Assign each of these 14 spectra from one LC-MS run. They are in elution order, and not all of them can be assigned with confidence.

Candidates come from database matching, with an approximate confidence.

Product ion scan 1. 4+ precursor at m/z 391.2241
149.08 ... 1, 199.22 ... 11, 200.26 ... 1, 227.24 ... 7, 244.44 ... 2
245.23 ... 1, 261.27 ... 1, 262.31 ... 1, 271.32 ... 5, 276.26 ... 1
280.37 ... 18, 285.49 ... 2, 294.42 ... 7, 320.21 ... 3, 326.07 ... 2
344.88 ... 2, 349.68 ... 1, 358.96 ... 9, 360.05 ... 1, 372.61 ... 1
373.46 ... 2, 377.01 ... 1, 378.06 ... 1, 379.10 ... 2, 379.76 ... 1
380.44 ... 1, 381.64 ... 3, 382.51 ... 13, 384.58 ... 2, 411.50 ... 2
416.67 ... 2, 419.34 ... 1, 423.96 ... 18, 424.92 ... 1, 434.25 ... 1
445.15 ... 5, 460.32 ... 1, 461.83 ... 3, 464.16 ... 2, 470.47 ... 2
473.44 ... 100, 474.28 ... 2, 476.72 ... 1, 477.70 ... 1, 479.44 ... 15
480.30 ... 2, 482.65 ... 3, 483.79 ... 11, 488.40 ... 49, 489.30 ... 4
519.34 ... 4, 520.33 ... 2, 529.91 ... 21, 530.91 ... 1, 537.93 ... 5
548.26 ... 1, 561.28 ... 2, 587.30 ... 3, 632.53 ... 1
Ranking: unidentified
Neutral mass: 1560.867 Da

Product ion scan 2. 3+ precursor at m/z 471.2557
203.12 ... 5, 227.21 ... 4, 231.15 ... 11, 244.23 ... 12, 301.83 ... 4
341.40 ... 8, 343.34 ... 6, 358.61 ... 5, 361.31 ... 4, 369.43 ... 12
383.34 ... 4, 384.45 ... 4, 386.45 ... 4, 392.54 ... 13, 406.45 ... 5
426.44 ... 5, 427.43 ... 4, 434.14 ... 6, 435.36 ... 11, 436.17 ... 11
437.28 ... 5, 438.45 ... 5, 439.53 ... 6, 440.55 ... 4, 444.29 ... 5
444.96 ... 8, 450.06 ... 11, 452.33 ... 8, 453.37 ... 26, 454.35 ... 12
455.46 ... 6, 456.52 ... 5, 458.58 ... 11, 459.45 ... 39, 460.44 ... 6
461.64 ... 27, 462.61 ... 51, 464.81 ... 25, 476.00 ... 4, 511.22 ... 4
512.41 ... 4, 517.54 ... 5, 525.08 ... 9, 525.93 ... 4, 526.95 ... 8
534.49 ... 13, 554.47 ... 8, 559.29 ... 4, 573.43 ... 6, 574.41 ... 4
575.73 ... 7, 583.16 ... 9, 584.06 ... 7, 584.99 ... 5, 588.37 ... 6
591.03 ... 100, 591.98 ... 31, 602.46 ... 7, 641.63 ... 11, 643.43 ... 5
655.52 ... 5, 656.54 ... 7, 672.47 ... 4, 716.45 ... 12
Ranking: none found
Neutral mass: 1410.745 Da

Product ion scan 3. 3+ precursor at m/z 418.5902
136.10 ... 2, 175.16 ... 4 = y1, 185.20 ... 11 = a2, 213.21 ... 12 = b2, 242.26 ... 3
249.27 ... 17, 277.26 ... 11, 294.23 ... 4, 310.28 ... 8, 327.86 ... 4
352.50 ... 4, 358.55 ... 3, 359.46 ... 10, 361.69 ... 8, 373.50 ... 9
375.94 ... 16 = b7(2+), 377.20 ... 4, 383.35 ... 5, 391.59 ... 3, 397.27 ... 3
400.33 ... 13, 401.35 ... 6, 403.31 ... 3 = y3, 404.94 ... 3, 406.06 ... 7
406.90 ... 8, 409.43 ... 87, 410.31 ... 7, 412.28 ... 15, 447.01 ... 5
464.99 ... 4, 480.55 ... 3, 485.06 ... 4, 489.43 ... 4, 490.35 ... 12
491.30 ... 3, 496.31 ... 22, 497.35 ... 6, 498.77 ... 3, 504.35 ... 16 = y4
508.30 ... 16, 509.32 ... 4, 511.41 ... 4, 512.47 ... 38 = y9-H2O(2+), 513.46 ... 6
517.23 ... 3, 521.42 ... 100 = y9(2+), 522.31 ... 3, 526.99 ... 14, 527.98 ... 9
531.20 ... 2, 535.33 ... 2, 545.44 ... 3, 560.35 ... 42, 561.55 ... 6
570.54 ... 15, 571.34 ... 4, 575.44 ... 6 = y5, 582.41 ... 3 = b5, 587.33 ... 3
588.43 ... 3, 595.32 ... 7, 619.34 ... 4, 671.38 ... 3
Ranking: {"LVLKQPATEVR": "high, 95%"}
Neutral mass: 1252.749 Da

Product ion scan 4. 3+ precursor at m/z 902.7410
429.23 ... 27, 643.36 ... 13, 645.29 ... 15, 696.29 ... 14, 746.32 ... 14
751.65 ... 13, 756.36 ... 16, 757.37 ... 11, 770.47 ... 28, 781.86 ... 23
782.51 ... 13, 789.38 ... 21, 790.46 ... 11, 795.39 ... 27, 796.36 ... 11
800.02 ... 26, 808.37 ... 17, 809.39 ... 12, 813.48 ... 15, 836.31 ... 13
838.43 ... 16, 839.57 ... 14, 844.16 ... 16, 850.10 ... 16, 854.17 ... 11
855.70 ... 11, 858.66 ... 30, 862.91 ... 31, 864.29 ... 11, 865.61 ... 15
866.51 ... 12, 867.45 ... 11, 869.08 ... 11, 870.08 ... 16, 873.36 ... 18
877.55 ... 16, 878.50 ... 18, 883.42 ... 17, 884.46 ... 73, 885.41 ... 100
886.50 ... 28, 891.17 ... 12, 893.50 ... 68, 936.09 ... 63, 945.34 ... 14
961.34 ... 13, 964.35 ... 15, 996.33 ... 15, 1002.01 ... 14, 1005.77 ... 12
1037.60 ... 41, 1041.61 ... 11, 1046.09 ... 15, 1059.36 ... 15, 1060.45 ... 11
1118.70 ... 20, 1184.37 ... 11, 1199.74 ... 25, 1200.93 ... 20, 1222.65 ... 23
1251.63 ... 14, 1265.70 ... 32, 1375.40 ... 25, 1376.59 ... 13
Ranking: no reliable match
Neutral mass: 2705.201 Da

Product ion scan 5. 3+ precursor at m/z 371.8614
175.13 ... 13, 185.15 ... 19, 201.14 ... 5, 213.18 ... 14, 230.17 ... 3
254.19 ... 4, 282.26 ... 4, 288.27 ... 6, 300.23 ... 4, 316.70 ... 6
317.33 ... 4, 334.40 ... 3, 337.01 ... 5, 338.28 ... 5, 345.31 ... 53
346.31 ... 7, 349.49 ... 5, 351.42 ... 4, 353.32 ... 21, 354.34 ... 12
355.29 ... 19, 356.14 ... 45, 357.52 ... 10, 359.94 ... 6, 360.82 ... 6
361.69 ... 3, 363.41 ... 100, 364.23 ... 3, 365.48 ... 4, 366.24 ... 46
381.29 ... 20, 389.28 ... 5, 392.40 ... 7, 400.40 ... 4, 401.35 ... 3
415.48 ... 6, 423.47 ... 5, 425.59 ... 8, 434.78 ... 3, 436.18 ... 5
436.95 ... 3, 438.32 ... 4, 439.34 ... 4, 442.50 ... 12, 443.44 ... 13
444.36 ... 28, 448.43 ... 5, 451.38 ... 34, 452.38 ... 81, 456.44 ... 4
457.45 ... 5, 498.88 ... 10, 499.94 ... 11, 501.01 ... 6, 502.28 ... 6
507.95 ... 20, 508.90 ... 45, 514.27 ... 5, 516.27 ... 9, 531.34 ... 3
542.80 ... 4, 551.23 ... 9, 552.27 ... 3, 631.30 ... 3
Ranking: none found
Neutral mass: 1112.562 Da

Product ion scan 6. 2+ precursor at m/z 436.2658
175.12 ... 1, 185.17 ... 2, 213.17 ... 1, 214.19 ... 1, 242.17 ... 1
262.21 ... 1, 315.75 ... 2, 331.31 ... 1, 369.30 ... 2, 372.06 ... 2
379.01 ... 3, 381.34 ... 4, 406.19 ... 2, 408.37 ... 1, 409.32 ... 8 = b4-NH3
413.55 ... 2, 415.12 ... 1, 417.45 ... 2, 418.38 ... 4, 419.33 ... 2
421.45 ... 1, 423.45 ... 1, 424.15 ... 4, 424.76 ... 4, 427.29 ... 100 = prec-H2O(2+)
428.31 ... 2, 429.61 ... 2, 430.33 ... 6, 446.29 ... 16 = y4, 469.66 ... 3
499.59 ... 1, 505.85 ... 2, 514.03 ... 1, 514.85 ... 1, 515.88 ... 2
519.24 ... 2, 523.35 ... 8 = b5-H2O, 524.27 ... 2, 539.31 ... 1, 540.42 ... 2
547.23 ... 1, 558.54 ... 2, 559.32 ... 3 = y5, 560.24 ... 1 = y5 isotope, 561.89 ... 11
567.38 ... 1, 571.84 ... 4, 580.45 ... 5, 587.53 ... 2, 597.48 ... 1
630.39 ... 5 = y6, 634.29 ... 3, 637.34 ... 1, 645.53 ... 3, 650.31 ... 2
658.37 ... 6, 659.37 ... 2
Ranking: {"QLAIDLAK": "high, 85%"}
Neutral mass: 870.517 Da

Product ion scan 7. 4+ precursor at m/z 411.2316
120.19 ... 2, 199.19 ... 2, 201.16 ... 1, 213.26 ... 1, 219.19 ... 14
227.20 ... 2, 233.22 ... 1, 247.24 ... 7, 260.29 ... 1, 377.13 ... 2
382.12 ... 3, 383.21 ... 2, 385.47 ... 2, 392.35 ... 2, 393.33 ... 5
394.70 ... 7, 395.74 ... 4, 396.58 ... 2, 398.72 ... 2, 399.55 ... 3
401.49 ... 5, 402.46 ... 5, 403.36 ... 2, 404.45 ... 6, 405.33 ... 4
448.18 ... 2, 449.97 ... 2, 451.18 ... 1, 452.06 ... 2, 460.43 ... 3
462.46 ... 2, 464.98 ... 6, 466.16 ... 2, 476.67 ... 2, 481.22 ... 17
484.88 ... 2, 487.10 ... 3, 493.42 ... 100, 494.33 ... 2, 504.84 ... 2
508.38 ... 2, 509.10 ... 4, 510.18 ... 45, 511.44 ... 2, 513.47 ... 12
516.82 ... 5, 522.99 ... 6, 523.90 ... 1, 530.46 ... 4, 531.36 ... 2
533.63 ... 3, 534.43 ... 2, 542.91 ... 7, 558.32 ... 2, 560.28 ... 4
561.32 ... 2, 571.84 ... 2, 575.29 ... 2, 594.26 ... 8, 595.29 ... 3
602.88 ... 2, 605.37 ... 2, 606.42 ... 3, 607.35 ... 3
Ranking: not identified
Neutral mass: 1640.897 Da

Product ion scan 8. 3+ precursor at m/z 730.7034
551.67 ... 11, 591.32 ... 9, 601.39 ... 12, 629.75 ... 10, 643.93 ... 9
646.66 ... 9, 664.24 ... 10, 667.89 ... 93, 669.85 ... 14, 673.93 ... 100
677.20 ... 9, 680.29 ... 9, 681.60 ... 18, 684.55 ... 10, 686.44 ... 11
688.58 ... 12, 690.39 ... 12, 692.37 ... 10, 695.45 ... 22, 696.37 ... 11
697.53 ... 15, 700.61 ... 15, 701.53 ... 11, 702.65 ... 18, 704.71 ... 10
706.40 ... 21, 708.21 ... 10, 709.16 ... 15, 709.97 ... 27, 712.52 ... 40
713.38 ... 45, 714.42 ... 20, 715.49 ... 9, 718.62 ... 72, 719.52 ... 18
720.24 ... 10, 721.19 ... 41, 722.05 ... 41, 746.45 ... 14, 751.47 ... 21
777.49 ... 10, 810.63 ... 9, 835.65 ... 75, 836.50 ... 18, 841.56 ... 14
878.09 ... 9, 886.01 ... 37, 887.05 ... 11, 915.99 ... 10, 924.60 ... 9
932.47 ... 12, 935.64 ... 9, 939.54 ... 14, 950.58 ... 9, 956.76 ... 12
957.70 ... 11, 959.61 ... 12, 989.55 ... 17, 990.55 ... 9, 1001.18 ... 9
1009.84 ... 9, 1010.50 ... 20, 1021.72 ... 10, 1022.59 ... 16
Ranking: unidentified
Neutral mass: 2189.088 Da

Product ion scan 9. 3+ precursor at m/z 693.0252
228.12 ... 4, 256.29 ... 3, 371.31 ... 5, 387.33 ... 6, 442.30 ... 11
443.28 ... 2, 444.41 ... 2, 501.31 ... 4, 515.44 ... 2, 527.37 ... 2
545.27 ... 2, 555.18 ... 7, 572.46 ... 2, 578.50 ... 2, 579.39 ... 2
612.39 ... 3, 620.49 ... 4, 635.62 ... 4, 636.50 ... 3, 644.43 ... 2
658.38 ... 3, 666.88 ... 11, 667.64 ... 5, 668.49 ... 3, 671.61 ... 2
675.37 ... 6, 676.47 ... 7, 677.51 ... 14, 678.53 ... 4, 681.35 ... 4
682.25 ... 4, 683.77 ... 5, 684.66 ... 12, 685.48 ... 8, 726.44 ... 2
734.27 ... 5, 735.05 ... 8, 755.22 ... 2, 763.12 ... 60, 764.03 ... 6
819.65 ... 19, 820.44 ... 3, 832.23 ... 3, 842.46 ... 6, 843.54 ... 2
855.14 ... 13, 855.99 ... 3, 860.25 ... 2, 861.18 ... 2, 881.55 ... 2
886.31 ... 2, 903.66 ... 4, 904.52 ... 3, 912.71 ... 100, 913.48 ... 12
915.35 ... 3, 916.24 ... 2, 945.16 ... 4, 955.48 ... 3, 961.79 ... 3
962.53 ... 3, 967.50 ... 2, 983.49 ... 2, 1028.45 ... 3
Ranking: unidentified
Neutral mass: 2076.054 Da

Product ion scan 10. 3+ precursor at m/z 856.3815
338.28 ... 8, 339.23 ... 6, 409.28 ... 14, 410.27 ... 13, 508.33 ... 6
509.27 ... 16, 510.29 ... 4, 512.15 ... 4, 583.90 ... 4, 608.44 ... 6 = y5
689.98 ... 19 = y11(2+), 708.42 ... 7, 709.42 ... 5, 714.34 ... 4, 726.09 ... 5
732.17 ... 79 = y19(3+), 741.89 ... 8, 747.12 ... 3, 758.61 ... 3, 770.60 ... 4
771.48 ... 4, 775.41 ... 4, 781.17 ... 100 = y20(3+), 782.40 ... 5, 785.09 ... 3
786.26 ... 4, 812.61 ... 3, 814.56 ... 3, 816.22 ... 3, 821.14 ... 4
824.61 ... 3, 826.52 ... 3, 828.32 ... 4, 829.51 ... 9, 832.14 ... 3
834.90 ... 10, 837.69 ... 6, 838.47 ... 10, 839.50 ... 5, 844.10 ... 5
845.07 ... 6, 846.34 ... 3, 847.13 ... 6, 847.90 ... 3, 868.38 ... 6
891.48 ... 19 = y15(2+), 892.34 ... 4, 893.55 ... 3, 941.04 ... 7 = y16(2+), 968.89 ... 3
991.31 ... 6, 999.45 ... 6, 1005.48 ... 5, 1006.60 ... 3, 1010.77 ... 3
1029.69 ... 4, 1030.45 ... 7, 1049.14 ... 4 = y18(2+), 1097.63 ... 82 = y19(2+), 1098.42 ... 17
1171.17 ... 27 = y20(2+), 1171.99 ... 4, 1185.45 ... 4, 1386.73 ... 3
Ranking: {"ILFPDTVGC(cam)ADPDIC(cam)EREC(cam)GSR": "very high, 99%"}
Neutral mass: 2566.123 Da

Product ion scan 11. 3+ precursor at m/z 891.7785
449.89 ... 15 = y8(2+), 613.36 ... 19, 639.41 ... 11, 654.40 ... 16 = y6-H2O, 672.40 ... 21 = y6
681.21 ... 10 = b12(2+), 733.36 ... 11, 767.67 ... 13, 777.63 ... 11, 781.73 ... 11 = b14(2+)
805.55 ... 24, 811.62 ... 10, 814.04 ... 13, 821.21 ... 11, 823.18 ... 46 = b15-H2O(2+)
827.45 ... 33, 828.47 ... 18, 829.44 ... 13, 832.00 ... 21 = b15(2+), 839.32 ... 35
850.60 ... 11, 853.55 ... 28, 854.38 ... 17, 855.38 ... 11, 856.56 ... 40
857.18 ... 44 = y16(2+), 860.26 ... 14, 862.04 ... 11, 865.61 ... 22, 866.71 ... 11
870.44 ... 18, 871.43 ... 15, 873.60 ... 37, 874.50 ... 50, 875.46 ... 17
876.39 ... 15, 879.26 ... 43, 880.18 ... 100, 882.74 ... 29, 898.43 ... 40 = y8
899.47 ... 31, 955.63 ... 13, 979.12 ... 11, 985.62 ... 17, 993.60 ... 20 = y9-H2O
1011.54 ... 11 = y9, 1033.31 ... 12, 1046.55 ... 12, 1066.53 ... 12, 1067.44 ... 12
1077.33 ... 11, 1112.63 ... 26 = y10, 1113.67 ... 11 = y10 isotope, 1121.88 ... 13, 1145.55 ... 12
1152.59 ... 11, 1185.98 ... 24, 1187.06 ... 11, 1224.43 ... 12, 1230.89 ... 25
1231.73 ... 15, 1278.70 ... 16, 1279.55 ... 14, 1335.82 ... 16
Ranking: {"MDDVMIKQEGVDSLTIPELQAANR": "high, 85%"}
Neutral mass: 2672.314 Da

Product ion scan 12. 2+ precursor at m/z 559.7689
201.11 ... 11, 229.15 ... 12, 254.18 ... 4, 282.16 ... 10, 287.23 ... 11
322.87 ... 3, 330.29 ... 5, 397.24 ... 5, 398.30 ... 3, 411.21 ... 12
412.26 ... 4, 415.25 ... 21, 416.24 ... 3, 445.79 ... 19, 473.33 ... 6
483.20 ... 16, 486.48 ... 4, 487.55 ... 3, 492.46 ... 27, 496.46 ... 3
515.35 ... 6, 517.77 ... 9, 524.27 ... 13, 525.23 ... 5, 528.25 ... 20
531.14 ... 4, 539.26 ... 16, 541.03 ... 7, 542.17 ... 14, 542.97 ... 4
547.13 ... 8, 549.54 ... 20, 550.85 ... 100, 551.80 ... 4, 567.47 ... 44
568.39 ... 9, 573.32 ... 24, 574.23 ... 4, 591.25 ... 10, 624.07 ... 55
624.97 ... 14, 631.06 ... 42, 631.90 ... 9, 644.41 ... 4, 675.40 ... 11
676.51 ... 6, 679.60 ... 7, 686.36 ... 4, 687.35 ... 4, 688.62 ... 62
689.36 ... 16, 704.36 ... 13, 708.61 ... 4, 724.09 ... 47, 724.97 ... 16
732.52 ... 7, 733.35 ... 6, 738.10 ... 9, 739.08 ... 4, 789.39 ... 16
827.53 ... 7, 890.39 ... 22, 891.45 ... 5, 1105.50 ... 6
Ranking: no peptide assigned
Neutral mass: 1117.523 Da

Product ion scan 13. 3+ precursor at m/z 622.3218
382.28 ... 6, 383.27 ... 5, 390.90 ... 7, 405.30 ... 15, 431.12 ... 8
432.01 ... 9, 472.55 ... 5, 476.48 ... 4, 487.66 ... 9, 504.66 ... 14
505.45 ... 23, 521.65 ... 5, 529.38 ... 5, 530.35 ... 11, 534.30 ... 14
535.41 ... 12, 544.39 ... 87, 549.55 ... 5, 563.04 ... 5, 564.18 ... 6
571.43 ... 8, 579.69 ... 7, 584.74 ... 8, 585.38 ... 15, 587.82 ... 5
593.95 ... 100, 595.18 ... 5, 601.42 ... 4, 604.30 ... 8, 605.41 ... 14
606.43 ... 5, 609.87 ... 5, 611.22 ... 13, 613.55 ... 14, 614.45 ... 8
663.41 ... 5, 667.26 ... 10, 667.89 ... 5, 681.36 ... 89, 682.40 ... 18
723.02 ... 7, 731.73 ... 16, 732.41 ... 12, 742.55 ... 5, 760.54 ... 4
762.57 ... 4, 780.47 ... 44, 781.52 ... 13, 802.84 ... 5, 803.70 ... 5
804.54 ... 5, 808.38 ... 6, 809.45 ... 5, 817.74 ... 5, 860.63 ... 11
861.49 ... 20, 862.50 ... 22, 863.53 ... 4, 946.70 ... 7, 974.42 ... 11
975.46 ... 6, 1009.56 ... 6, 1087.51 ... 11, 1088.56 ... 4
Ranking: unknown
Neutral mass: 1863.944 Da

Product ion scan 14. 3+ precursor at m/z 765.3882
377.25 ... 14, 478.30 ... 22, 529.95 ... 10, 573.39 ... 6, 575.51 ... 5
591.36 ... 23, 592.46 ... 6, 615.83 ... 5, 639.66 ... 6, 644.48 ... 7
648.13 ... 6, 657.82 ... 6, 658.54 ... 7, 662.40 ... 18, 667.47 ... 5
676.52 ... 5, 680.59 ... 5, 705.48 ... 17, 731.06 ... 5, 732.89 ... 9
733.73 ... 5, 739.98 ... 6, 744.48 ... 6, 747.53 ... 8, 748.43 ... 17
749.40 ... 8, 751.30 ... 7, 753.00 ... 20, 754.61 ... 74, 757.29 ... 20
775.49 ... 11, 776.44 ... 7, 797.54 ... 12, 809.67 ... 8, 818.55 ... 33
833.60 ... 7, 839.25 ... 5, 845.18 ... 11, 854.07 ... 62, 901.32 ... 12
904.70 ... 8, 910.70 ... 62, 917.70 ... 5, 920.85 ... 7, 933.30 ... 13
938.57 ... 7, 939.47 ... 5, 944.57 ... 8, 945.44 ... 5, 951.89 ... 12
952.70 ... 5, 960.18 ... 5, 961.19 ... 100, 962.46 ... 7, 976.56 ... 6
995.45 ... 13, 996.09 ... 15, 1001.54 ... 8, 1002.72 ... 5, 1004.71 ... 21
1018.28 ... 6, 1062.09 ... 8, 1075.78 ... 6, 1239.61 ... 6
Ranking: not identified
Neutral mass: 2293.143 Da

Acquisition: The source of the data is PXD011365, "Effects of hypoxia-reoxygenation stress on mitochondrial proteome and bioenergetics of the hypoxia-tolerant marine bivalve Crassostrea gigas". The sample derives from Magallana gigas. Sample details: material: gill mitochondria; extract: phosphoprotein-enriched mitochondrial proteins. Proteolysis was carried out with trypsin. Ions fragmented via CID. Fragment masses are of low resolution, good to about 0.5 m/z.